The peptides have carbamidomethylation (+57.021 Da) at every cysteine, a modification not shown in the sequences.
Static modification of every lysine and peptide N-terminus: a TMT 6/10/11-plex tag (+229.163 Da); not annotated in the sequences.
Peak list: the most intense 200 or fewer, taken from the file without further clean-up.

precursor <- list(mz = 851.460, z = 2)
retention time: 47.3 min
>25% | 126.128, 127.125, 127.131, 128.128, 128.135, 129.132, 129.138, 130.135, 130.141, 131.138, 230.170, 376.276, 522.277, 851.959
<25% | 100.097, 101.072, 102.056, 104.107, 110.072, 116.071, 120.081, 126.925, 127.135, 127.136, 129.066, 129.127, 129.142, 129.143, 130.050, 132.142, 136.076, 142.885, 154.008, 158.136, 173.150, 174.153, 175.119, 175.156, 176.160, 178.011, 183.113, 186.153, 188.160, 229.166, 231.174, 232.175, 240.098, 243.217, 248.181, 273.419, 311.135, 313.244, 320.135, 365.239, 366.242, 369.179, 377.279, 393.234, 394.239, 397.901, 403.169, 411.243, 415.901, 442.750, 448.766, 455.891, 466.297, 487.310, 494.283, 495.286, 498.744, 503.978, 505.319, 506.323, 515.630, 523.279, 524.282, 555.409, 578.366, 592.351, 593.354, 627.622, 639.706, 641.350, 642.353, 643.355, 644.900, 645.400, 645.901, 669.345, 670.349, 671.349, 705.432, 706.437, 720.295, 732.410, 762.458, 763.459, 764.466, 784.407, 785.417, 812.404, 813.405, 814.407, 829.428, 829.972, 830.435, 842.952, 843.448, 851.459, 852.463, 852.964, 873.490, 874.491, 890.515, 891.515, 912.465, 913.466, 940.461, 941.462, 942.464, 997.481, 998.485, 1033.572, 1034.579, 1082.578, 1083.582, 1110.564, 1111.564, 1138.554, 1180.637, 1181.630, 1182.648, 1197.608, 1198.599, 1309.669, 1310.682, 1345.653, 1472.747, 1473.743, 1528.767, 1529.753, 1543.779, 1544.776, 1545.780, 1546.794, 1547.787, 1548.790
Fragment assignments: 376.276 is y1 +K; 505.319 is y2 +E; 592.351 is y3 +S; 705.432 is y4 +L; 762.458 is y5 +G; 890.515 is y6 +Q; 1033.572 is y7 +E[Methyl]; 1180.637 is y8 +F; 393.234 is b1 +Y; 522.277 is b2 +E; 669.345 is b3 +F; 812.404 is b4 +E[Methyl]; 940.461 is b5 +Q; 997.481 is b6 +G; 1110.564 is b7 +L; 1197.608 is b8 +S; 487.310 is y2-18; 873.490 is y6-17; 365.239 is a1; 494.283 is a2; 641.350 is a3; 784.407 is a4; 912.465 is a5; 1082.578 is a7; 842.952 is parent-17^2; 851.459 is parent^2; 101.072 is immonium Q; 102.056 is immonium E; 120.081 is immonium F; 136.076 is immonium Y; 230.170 is intact tag; 126.128 is reporter; 127.125 is reporter; 127.131 is reporter; 127.135 is reporter; 127.136 is reporter; 128.128 is reporter; 128.135 is reporter; 129.127 is reporter; 129.132 is reporter; 129.138 is reporter; 129.142 is reporter; 129.143 is reporter; 130.135 is reporter; 130.141 is reporter; 131.138 is reporter; 132.142 is reporter 13C; 231.174 is intact tag 13C; 232.175 is intact tag 13C2; 366.242 is a1 13C; 377.279 is y1 13C; 394.239 is b1 13C; 495.286 is a2 13C; 506.323 is y2 13C; 523.279 is b2 13C; 524.282 is b2 13C2; 593.354 is y3 13C; 642.353 is a3 13C; 643.355 is a3 13C2; 670.349 is b3 13C; 671.349 is b3 13C2; 706.437 is y4 13C; 763.459 is y5 13C; 764.466 is y5 13C2; 785.417 is a4 13C; 813.405 is b4 13C; 814.407 is b4 13C2; 843.448 is parent-17^2 13C; 851.959 is parent^2 13C; 852.463 is parent^2 13C2; 852.964 is parent^2 13C3; 874.491 is y6-17 13C; 891.515 is y6 13C; 913.466 is a5 13C; 941.462 is b5 13C; 942.464 is b5 13C2; 998.485 is b6 13C; 1034.579 is y7 13C; 1083.582 is a7 13C; 1111.564 is b7 13C; 1181.630 is y8 13C
Suggested sequence: YEFE[Methyl]QGLSEK, 0.90
PTMs: methylation on E4 | Calculated monoisotopic mass: 1700.9027 Da | Source protein: MICOS complex subunit Mic60 (Immt, Q8CAQ8) | Position in protein: 506-515 | Organism: Mus musculus | Order not fixed by the main ion series: none

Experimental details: The sample derives from Mus musculus. Sample details: strain: C57BL/6 background; material: tibialis anterior muscle; health: mixed: healthy and Duchenne muscular dystrophy models; time: 16 weeks of age; multiplexed genotypes: wild type, mdx, mdx52 (3 mice each); fraction: IEF fraction 52. Protease used: trypsin. Acquisition: HCD on Q Exactive.